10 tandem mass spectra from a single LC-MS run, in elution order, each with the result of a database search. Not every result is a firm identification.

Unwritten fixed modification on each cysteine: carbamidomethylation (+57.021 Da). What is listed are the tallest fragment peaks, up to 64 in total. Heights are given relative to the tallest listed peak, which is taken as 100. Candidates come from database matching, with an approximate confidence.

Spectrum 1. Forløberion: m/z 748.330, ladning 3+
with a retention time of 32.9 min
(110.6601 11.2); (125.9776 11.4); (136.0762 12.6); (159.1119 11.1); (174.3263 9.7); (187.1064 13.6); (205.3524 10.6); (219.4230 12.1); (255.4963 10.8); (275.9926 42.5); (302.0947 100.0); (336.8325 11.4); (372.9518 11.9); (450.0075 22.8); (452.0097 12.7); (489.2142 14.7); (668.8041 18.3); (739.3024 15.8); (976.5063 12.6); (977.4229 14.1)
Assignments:
489.21,y8^2+
977.42,y8
Shortlist:
  TTWDFMRTPENESDWGNR with an M+1 precursor	35%

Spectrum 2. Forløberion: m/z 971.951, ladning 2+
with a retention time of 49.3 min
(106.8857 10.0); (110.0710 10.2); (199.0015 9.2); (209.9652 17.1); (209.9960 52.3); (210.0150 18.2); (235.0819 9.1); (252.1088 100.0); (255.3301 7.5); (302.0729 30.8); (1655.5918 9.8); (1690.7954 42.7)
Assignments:
110.07,H immonium
235.08,b2-17
252.11,b2
1690.80,y15
Shortlist:
  HNPEGQESEAPSIVYER with an M+1 precursor	60%

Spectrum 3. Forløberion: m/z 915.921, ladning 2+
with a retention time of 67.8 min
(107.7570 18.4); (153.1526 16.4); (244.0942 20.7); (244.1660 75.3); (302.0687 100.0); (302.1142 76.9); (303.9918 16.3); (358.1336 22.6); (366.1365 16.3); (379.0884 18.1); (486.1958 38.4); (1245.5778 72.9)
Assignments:
244.09,b2
244.17,y2
302.11,internal DW
358.13,b3
486.20,b4
1245.58,y11
Shortlist:
  NENQVGTGENEDWLPK with an M+1 precursor	90%
Order taken from the database: N1-E2, G6-L14, P15-K16

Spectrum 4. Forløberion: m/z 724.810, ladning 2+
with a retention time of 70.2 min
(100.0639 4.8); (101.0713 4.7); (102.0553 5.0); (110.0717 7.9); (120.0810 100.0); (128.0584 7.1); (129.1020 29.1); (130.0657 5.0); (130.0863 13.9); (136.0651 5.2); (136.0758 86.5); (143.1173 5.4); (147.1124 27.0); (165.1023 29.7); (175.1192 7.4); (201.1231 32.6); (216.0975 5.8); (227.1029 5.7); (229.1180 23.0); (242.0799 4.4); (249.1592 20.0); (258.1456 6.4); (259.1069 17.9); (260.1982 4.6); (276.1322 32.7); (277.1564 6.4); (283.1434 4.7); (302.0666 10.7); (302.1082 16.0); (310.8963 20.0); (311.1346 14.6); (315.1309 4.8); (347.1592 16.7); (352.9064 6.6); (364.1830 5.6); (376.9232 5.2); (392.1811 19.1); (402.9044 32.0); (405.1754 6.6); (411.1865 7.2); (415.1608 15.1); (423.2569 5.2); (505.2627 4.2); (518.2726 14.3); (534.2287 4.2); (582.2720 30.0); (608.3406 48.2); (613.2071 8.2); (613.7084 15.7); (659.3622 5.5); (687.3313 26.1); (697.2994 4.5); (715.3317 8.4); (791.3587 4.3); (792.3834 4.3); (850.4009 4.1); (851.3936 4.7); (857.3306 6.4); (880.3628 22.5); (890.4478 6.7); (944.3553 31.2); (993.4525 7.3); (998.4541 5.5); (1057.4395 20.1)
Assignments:
136.08,Y immonium
175.12,y1
201.12,a2
229.12,b2
364.18,a3
392.18,b3
505.26,b4
518.27,y4-64
582.27,y4
697.30,y5
857.33,y6
880.36,y7-64
944.36,y7
1057.44,y8
Shortlist:
  N(+0.98)LYLSCDPYM(+15.99)R	98%
Order taken from the database: N1-L2, P8-M10

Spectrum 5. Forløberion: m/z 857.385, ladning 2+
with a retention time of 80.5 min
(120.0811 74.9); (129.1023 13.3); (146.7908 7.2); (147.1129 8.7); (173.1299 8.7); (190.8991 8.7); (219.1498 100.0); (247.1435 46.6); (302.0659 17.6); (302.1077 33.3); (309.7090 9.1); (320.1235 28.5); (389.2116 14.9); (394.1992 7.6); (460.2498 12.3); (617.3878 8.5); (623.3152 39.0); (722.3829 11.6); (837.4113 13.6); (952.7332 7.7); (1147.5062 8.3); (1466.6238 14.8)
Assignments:
120.08,F immonium
129.10,y1-18
147.11,y1
219.15,a2
247.14,b2
320.12,internal FGD
389.21,y3
460.25,y4
623.32,y5
722.38,y6
837.41,y7
1147.51,y9
1466.62,y12
Shortlist:
  FVFGDYM(+15.99)DVYANQK with an M+1 precursor	99%
Order taken from the database: F1-V2, F3-D5, Y6-M7, N12-Q13

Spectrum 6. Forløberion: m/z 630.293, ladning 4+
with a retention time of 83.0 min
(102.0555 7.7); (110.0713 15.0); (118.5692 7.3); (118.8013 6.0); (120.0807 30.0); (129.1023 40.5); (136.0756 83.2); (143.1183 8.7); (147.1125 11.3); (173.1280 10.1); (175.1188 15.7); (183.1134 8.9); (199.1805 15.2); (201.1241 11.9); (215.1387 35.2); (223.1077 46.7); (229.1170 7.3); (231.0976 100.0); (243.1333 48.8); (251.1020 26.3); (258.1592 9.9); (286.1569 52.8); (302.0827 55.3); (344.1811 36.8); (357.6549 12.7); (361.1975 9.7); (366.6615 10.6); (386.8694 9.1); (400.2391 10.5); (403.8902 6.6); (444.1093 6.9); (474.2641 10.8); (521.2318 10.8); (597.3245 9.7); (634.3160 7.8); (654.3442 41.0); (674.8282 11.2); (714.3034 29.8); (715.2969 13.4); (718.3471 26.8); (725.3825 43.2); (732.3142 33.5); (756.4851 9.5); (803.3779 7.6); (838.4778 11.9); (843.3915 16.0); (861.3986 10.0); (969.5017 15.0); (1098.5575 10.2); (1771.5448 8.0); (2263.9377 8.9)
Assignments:
102.06,E immonium
110.07,H immonium
136.08,Y immonium
175.12,y1
357.65,b7-18^2+
361.20,y2
366.66,b7^2+
597.32,y4
654.34,y5
674.83,y11^2+
714.30,b7-18
715.30,b7-17
718.35,y12^2+
725.38,y6
732.31,b7
838.48,y7
843.39,y14^2+
969.50,y8
1098.56,y9
Shortlist:
  SKEDGNTVSYSSYEMLAGHVWR with an M+2 precursor	99%
Order taken from the database: S1-T7, S9-Y10, S12-Y13, H19-V20

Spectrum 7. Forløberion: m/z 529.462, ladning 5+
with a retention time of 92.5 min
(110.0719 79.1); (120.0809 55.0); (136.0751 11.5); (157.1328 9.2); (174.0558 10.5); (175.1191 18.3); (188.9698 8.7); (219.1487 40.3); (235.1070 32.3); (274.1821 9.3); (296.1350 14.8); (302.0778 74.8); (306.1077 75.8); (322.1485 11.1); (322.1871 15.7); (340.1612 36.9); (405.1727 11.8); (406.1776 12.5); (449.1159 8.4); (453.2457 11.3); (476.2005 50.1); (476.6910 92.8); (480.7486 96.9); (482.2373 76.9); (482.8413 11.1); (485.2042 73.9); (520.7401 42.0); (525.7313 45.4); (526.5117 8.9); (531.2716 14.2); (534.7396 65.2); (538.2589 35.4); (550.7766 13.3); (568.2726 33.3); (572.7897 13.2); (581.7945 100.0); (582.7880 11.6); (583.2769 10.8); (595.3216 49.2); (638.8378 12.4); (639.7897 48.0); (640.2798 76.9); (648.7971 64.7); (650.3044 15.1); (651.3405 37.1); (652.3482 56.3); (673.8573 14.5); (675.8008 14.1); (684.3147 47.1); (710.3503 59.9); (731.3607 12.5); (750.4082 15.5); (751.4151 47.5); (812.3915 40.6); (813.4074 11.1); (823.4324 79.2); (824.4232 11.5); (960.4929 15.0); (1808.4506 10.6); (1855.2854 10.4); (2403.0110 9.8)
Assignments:
110.07,H immonium
136.08,Y immonium
175.12,y1
340.16,internal TTH
453.25,internal ITTH
476.20,b8-18^2+
476.69,b8-17^2+
480.75,y8^2+
482.24,y4
485.20,b8^2+
525.73,b9-18^2+
531.27,y9^2+
534.74,b9^2+
572.79,y10-18^2+
581.79,y10^2+
595.32,y5
639.79,b11-18^2+
640.28,b11-17^2+
648.80,b11^2+
673.86,y12^2+
675.80,b12-17^2+
684.31,b12^2+
710.35,y6
823.43,y7
960.49,y8
Shortlist:
  QESDRHTDVLDAITTHLDIGSYR with an M+1 precursor	99%
Order taken from the database: Q1-D8, L10-D11, G20-Y22

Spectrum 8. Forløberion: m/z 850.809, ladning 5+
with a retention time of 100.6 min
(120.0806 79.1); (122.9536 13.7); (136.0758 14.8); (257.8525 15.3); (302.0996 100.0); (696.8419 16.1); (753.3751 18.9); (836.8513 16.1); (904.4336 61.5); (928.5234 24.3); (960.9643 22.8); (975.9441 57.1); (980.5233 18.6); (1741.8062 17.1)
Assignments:
120.08,F immonium
136.08,Y immonium
696.84,y12^2+
753.38,y13^2+
904.43,y16^2+
960.96,y17^2+
975.94,b17^2+
Shortlist:
  ISTLHHQTM(+15.99)PSDLTQDEFTQLSQSIAEFHTYQLGNGR with an M+3 precursor	55%

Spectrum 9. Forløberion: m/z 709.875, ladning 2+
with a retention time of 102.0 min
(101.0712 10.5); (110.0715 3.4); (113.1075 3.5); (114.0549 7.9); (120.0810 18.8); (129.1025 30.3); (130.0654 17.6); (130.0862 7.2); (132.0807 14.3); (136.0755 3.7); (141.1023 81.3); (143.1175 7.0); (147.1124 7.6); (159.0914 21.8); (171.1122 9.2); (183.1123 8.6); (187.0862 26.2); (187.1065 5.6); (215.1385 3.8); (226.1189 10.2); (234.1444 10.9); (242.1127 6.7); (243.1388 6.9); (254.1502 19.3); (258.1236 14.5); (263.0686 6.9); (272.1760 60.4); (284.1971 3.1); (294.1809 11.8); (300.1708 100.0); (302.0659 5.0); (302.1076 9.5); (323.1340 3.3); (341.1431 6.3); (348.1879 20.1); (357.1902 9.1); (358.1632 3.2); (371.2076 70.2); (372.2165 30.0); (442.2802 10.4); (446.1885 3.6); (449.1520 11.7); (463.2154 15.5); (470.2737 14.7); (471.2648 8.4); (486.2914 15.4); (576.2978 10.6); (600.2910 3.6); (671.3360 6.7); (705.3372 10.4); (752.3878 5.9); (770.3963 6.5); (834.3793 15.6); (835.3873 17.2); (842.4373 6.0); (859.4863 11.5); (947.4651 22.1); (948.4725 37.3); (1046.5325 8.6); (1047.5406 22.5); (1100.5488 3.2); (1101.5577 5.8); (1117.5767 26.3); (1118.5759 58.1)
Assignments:
159.09,W immonium
234.14,y2
272.18,a2
284.20,internal AVL
300.17,b2
348.19,y3
357.19,internal WAV
358.16,internal ELD
371.21,b3
442.28,a4
446.19,y4-17
463.22,y4
470.27,b4
576.30,y5
705.34,y6
834.38,y7
835.39,y7 isotope
947.47,y8
948.47,y8 isotope
1046.53,y9
1047.54,y9 isotope
1100.55,y10-17
1101.56,y10-17 isotope
1117.58,y10
1118.58,y10 isotope
Shortlist:
  LWAVLEELDNKS with an M+2 precursor	99%
Order taken from the database: L1-W2, K11-S12

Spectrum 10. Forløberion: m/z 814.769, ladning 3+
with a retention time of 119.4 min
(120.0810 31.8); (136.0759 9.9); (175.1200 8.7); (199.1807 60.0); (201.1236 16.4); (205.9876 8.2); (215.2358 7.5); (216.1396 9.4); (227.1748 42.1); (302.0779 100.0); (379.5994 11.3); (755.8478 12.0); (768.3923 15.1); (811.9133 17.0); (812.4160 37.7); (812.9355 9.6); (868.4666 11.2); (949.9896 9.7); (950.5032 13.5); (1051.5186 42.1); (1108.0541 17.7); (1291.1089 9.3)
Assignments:
120.08,F immonium
136.08,Y immonium
175.12,y1
199.18,a2
201.12,internal LS
227.17,b2
768.39,y14^2+
811.91,y15^2+
812.42,y15^2+ isotope
868.47,y16^2+
949.99,y17^2+
Shortlist:
  LILSDYISPGSLASFLYDRPGR with an M+2 precursor	90%
Order taken from the database: L3-D5, P9-G21

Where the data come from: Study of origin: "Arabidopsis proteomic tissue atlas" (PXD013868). Sample species: Arabidopsis thaliana. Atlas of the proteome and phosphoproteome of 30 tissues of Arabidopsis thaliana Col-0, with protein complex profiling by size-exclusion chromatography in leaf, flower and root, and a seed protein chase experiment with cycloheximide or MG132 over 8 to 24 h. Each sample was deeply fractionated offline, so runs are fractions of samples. Tissues homogenized, trypsin digested; full proteome fractionated by hydrophilic strong anion exchange (24 fractions), phosphopeptides IMAC-enriched and basic RP fractionated; native SEC (Superose 6, 80 fractions); DDA on Q Exactive HF. Sample details: strain: Columbia-0; genotype: wild type. The sample was digested using trypsin. The peptide ions were fragmented by HCD; the mass spectrometer was Q Exactive HF.